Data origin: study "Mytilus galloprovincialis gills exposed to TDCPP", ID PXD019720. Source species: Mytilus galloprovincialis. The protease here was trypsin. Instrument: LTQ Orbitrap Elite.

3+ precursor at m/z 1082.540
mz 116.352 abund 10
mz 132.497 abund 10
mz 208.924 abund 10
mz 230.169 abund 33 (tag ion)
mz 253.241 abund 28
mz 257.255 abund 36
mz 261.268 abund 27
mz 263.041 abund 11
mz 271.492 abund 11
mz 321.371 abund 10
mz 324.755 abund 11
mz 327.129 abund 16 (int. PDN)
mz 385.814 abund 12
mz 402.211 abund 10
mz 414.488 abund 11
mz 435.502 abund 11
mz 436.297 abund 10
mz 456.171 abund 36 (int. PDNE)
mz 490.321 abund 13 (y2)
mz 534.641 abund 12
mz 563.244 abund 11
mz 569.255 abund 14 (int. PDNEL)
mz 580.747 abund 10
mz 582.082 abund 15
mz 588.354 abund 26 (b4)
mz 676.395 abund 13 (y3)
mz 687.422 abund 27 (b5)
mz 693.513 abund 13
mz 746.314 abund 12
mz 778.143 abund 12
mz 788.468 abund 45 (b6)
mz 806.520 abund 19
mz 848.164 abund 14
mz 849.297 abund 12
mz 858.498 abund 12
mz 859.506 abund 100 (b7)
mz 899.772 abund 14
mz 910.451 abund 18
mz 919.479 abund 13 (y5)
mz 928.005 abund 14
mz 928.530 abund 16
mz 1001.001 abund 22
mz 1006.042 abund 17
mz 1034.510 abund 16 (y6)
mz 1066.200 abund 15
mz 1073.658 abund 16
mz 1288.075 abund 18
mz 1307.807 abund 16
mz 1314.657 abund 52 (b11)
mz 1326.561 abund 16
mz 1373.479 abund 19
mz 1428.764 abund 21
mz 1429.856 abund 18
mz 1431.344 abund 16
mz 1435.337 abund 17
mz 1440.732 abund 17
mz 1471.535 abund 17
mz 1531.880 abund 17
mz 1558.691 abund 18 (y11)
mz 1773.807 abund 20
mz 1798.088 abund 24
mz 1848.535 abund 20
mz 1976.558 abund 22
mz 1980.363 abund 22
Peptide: [+229.1629]-ISTGVTAPDNELFIESGNHDDQWNK[+229.1629]
Chance of being right: 90%
Chemical formula: C136[13C]8H219N35[15N]2O48
Calculated monoisotopic mass: 3244.6042 Da
Matched intensity: 35%
Backbone bonds with an ion: 10 of 24
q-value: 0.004
Organism: Mytilus galloprovincialis
Precursor neutral mass: 3244.598 Da
Order not fixed by the main ion series: I1-G4, P8-E11, L12-I14, E15-H19, D21-Q22, N24-K25